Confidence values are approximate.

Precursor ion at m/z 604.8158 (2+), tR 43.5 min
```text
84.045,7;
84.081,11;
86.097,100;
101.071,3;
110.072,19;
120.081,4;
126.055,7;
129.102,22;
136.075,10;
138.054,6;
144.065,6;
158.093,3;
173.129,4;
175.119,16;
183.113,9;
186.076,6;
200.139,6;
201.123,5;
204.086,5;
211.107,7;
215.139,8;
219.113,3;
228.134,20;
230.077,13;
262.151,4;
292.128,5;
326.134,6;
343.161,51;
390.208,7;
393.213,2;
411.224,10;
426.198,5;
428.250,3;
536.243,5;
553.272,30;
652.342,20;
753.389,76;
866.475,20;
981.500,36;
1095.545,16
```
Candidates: {"INDITVYQSR": "99%"}
Modified residues: none
Calculated monoisotopic mass: 1207.6197 Da
Explained intensity: 82%
Backbone bonds with an ion: 9 of 9
Protein: C-type lectin domain-containing protein (DPMN_100969, A0A9D4R7X0)
Residues: 207-216
Taxon: Dreissena polymorpha
Neutral mass: 1207.617 Da
Assignments:
```text
84.045,7 <immonium Q-NH3>;
84.081,11 <?>;
86.097,100 <immonium L/I>;
101.071,3 <immonium Q>;
110.072,19 <?>;
120.081,4 <?>;
126.055,7 <?>;
129.102,22 <?>;
136.075,10 <immonium Y>;
138.054,6 <?>;
144.065,6 <?>;
158.093,3 <y1-NH3>;
173.129,4 <TV-CO internal>;
175.119,16 <y1>;
183.113,9 <TV-H2O internal>;
186.076,6 <?>;
200.139,6 <a2>;
201.123,5 <TV internal>;
204.086,5 <?>;
211.107,7 <b2-NH3>;
215.139,8 <IT internal>;
219.113,3 <?>;
228.134,20 <b2>;
230.077,13 <ND internal>;
262.151,4 <y2>;
292.128,5 <YQ internal>;
326.134,6 <b3-NH3>;
343.161,51 <b3>;
390.208,7 <y3>;
393.213,2 <?>;
411.224,10 <?>;
426.198,5 <?>;
428.250,3 <?>;
536.243,5 <y4-NH3>;
553.272,30 <y4>;
652.342,20 <y5>;
753.389,76 <y6>;
866.475,20 <y7>;
981.500,36 <y8>;
1095.545,16 <y9>
```

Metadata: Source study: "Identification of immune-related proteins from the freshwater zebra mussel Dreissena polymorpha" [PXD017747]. Sampled organism(s): Dreissena polymorpha. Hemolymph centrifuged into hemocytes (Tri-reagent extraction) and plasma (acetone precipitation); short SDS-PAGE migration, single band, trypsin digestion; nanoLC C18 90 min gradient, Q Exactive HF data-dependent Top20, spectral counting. Cleaved with trypsin. Instrument = Q Exactive HF.